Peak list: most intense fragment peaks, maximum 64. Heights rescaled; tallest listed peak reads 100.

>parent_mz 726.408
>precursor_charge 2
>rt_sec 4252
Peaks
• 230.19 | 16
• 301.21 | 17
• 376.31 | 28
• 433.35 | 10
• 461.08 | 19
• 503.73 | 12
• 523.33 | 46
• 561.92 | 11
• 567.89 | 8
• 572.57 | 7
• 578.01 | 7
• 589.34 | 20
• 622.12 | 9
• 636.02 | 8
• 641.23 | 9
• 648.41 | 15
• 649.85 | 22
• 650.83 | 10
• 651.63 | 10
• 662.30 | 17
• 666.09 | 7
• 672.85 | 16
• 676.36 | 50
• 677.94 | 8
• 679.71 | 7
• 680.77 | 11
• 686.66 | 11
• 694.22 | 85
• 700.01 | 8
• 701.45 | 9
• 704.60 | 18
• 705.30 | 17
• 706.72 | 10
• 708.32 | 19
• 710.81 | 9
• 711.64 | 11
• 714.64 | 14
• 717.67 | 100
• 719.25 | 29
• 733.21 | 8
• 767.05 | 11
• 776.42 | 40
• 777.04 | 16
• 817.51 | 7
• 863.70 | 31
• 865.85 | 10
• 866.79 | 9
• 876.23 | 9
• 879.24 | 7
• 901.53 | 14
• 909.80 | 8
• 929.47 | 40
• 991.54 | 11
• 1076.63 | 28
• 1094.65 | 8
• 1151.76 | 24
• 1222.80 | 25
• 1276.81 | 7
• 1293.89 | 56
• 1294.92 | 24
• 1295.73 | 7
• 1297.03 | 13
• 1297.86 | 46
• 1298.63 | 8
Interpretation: (tmt)-AC(cam)QSGPVFK(tmt)
Est. probability: 0.99
PTMs: a TMT 6/10/11-plex tag on the N-terminus, carbamidomethylation on C2 and a TMT 6/10/11-plex tag on K9
Molecular formula: C59[13C]8H108N14[15N]2O17S
Intensity explained: 41%
Backbone bonds with an ion: 7 of 8
Specificity: one end was not made by the enzyme
Ions assigned: 301.21 = b1 | 376.31 = y1 | 433.35 = a2 | 461.08 = b2 | 523.33 = y2 | 589.34 = b3 | 676.36 = b4 | 717.67 = p-18^2 | 719.25 = y4 | 733.21 = b5 | 776.42 = y5 | 863.70 = y6 | 929.47 = b7 | 991.54 = y7 | 1076.63 = b8 | 1151.76 = y8

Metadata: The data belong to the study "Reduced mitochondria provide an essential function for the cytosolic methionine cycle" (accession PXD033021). Origin (species): Paratrimastix pyriformis. Sample details: material: cells; tmt channels: differential centrifugation subcellular fractions (LOPIT). Enzyme: trypsin. Mass spectrometer: Orbitrap Fusion. Fragmentation method: CID. Fragment m/z values are accurate only to about 0.5.